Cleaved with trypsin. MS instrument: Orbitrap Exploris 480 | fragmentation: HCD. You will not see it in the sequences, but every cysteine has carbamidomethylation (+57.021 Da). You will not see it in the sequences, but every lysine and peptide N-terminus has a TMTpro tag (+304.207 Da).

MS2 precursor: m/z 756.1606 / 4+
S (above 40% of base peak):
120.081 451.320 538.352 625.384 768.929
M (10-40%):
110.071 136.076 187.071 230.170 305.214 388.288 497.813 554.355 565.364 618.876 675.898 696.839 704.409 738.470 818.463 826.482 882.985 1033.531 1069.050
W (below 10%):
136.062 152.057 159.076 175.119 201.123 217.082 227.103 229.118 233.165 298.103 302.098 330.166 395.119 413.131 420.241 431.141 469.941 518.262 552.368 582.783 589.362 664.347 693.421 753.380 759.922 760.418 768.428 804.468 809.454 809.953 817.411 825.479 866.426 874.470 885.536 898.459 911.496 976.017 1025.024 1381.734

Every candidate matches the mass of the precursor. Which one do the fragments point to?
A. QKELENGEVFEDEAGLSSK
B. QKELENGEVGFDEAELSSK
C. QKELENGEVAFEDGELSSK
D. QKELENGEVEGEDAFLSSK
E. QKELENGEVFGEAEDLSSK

It's D: QKELENGEVEGEDAFLSSK.

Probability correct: 0.99
Marked peaks: 451.320 = y1 +K, 538.352 = y2 +S, 625.384 = y3 +S, 738.470 = y4 +L, 885.536 = y5 +F, 497.813 = b3(2+) +QKE, 554.355 = b4(2+) +L, 618.876 = b5(2+) +E, 675.898 = b6(2+) +N, 704.409 = b7(2+) +G, 768.929 = b8(2+) +E, 818.463 = b9(2+) +V, 882.985 = b10(2+) +E, 911.496 = b11(2+) +G, 976.017 = b12(2+) +E, 1033.531 = b13(2+) +D, 1069.050 = b14(2+) +A, 759.922 = b8-H2O(2+), 760.418 = b8-NH3(2+), 809.454 = b9-H2O(2+), 809.953 = b9-NH3(2+), 874.470 = b10-NH3(2+), 1025.024 = b13-NH3(2+), 159.076 = int GE-CO, 187.071 = int GE, 201.123 = int LS, 229.118 = int EV, 302.098 = int GED, 431.141 = int EGED, 120.081 = F immonium, 305.214 = cleaved tag